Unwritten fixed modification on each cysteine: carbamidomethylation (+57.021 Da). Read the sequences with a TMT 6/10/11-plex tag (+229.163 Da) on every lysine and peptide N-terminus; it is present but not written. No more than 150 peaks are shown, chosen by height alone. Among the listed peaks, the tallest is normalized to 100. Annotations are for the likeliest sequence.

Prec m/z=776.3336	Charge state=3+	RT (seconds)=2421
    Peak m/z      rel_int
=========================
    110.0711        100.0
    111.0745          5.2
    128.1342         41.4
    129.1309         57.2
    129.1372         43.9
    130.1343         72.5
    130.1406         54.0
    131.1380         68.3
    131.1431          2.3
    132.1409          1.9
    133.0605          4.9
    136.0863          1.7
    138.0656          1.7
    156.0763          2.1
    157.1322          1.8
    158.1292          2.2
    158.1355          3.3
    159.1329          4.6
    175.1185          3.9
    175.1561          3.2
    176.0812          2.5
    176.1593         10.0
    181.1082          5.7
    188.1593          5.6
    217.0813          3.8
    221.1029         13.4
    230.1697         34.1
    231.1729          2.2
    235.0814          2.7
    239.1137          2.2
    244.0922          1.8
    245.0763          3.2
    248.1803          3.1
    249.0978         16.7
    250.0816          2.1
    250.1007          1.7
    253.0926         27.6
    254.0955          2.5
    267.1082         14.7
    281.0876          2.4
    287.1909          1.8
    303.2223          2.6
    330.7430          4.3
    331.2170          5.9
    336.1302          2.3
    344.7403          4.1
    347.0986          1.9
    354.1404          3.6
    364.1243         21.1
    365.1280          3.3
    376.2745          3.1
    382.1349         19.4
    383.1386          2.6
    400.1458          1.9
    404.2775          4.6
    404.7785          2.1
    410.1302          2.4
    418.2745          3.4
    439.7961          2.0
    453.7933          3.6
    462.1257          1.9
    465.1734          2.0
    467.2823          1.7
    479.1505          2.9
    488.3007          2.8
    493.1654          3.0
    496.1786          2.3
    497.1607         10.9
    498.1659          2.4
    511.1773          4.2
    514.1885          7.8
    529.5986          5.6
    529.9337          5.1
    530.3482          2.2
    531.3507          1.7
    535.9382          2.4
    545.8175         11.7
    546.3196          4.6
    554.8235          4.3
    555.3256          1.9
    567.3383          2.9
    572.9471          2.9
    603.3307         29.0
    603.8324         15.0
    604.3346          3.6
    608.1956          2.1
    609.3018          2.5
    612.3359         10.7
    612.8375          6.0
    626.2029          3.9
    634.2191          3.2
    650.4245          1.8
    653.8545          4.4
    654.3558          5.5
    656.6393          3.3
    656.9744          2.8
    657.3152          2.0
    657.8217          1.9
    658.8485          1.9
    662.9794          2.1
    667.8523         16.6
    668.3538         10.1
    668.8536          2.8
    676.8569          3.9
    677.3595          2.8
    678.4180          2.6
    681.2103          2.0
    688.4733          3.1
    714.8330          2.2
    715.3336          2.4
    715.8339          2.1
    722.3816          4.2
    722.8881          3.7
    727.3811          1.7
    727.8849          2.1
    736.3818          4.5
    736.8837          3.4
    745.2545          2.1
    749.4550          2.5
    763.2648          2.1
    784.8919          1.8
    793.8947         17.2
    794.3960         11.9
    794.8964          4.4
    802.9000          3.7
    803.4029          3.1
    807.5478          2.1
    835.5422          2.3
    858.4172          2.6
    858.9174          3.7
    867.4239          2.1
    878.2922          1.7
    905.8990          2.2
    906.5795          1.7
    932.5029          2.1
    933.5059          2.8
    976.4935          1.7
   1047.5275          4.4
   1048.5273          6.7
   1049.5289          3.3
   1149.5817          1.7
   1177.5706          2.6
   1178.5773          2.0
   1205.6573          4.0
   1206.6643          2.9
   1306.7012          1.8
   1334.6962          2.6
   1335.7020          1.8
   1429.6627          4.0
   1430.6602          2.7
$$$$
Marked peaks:
y1 +N: 133.0605
y4 +HDE: 514.1885
b1 +T: 331.2170
b2 +K: 688.4733
b2++: 344.7403
b3 +F: 835.5422
b3++: 418.2745
b4 +A: 906.5795
b4++: 453.7933
y2-H2O: 244.0922
y2-NH3: 245.0763
y4-H2O: 496.1786
y4-NH3: 497.1607
y5-NH3: 626.2029
y7-NH3: 878.2922
b5-H3PO4++: 488.3007
b6-H3PO4++: 545.8175
b7-H3PO4: 1205.6573
b7-H3PO4++: 603.3307
b8-H3PO4: 1334.6962
b8-H3PO4++: 667.8523
b9-H3PO4++: 736.3818
b10-H3PO4++: 793.8947
b11-H3PO4++: 858.4172
a1: 303.2223
a3: 807.5478
int EH-CO: 239.1137
int EH-H2O: 249.0978
int HD: 253.0926
int EH: 267.1082
int DEH-H2O: 364.1243
int DEH: 382.1349
int EHDE: 511.1773
imm H: 110.0711
cleaved tag: 230.1697
tag reporter: 128.1342
tag reporter: 129.1309
tag reporter: 129.1372
tag reporter: 130.1343
tag reporter: 130.1406
tag reporter: 131.1380
tag reporter: 131.1431
imm H iso1: 111.0745
tag reporter iso1: 132.1409
cleaved tag iso1: 231.1729
int EH-H2O iso1: 250.1007
int HD iso1: 254.0955
int DEH-H2O iso1: 365.1280
int DEH iso1: 383.1386
y4-NH3 iso1: 498.1659
b6-H3PO4++ iso1: 546.3196
b7-H3PO4++ iso1: 603.8324
b7-H3PO4++ iso2: 604.3346
b8-H3PO4++ iso1: 668.3538
b8-H3PO4++ iso2: 668.8536
b9-H3PO4++ iso1: 736.8837
b10-H3PO4++ iso1: 794.3960
b10-H3PO4++ iso2: 794.8964
b11-H3PO4++ iso1: 858.9174
b7-H3PO4 iso1: 1206.6643
b8-H3PO4 iso1: 1335.7020
Assignment: TKFAS[Phospho]DDEHDEHDEN
Chance of being right: 99%
Modified residues: phosphorylation on S5 | Monoisotopic mass: 2325.9793 Da | Backbone bonds with an ion: 6 of 14 | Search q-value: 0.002 | Precursor neutral mass: 2325.979 Da | Cleavage: one end was not made by the enzyme

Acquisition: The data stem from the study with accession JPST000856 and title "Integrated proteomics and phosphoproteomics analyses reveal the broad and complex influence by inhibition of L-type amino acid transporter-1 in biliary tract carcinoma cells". The sample is from Homo sapiens. Experimental condition: strain: KKU-100; material: biliary tract cancer cells; extract: IMAC phosphopeptide enrichment. The digestion used trypsin. The instrument in this experiment was Q Exactive.